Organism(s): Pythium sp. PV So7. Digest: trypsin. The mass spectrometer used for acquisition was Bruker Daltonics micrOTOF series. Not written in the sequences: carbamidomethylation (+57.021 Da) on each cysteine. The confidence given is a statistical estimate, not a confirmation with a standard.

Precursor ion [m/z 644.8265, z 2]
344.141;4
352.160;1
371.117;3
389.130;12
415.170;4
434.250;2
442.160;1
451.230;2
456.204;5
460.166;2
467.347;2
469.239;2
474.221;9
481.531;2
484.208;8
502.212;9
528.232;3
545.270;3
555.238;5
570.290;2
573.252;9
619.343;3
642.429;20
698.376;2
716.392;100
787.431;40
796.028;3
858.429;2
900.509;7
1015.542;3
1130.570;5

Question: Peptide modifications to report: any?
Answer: No modifications to list.

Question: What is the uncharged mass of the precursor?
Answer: (m/z − 1.00728) × 2 = 1287.638 Da.

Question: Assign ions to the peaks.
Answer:
  371.117 b4-H2O
  389.130 b4
  469.239 int PGQSV
  474.221 a5
  484.208 b5-H2O
  502.212 b5
  555.238 b6-H2O
  570.290 int PGQSVT
  573.252 b6
  619.343 y6
  698.376 y7-H2O
  716.392 y7
  787.431 y8
  900.509 y9
  1015.542 y10
  1130.570 y11

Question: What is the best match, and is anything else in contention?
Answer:
1. SADDLAPGQSVTK, 99%

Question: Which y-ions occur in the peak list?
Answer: y6, y7, y8, y9, y10 and y11.

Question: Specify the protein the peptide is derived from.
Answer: TRASH domain-containing protein (P43SY_000639, A0AAD5QCA2, Pythium insidiosum), residues 51 to 63.

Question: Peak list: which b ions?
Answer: b4, b5 and b6.

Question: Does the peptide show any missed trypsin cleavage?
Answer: Zero missed sites.